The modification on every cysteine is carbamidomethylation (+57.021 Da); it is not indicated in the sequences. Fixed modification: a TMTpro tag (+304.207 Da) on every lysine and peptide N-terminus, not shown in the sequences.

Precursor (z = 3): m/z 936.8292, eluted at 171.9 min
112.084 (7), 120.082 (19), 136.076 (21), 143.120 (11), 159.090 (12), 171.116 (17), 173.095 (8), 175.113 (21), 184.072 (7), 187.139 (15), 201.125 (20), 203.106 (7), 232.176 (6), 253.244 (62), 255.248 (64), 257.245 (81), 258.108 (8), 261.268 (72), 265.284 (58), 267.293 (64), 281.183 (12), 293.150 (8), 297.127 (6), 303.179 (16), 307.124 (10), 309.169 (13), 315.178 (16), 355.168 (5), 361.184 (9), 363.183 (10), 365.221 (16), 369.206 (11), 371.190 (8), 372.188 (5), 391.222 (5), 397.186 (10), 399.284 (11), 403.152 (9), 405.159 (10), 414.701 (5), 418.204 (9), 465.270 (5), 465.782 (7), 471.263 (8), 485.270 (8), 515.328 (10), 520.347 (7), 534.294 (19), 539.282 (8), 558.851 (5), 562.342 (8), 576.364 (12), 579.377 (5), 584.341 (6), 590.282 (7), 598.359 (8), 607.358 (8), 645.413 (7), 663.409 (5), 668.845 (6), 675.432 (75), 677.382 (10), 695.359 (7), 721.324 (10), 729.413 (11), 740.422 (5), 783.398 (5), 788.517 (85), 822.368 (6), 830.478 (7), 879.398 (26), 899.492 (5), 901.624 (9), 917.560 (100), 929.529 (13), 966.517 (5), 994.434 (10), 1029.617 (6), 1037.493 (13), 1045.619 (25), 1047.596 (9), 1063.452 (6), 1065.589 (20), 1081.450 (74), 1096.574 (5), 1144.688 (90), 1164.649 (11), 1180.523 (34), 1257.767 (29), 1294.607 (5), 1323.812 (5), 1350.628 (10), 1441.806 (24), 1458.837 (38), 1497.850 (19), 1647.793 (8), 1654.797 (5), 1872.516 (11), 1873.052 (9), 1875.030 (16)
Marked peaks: 303.179 y2; 371.190 int LEQ; 372.188 int LNSG; 418.204 y3; 576.364 b3; 590.282 y5; 675.432 b4; 721.324 y6; 788.517 b5; 822.368 y7; 879.398 y8; 917.560 b6; 994.434 y9; 1045.619 b7; 1063.452 y10-H2O; 1081.450 y10; 1144.688 b8; 1180.523 y11; 1257.767 b9; 1350.628 y13; 1441.806 b11-NH3; 1458.837 b11; 1497.850 b12-H2O
Ranked matches: {"LTGVLEQVLNSGLVSDGTMATDQR": "very high"}
Elemental formula: C112[13C]7H203N31[15N]2O42S | Precursor mass error: -0.1 ppm | Backbone bonds with an ion: 17 of 23 | Species: Cricetulus griseus | Precursor neutral mass: 2807.466 Da

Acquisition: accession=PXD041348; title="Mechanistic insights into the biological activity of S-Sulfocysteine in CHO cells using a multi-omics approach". This one is from Cricetulus griseus. The sample: run type: fraction series; strain: CHO-K1 GS; material: cells; extract: tryptic peptides, high pH reversed-phase fraction; fraction: fraction 3. Protein cleavage by trypsin. The mass spectrometer used for acquisition was timsTOF Pro.